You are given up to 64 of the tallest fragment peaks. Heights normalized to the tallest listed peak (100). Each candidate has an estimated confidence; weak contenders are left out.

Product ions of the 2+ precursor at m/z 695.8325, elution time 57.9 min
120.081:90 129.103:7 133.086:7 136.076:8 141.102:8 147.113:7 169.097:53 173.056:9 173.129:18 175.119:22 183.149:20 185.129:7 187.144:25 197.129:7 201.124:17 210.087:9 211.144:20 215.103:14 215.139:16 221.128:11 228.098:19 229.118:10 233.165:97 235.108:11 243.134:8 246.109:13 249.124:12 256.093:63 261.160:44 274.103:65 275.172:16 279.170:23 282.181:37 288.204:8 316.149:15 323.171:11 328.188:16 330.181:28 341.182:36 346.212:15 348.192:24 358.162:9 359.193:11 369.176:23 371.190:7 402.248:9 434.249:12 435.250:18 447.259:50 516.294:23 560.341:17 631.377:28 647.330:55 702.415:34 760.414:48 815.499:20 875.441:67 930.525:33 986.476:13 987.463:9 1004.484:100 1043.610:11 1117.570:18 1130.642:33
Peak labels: 175.12 -> y1, 288.20 -> y2, 402.25 -> y3, 516.29 -> y4, 647.33 -> y5, 760.41 -> y6, 875.44 -> y7, 1004.48 -> y8, 1117.57 -> y9, 173.06 -> b2, 274.10 -> b3, 986.48 -> y8-H2O, 987.46 -> y8-NH3, 256.09 -> b3-H2O, 369.18 -> b4-H2O, 246.11 -> a3, 358.16 -> int(IED)
Leading candidate: N[+0.9840]GTIEDIMNNLR (near certain)
Molecular formula: C56H95N17O22S
Precursor error: -3.9 ppm
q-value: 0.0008
Source protein: Small ribosomal subunit protein mS47 (EHD3, P28817)
Location: 294-305
Organism: Saccharomyces cerevisiae
Precursor neutral mass: 1389.650 Da
Residues the ladder does not order: N1-G2

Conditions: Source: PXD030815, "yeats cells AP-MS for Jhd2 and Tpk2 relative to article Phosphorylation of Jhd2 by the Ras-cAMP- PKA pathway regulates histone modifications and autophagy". The biological material was derived from Saccharomyces cerevisiae. Experimental condition: material: affinity-purified protein complexes from cell lysate; medium: YPD rich medium; time: grown to OD600 1.0; extract: anti-FLAG or IgG bead affinity purification, on-bead trypsin digest. Proteins were digested with trypsin. Acquired on Q Exactive HF with HCD.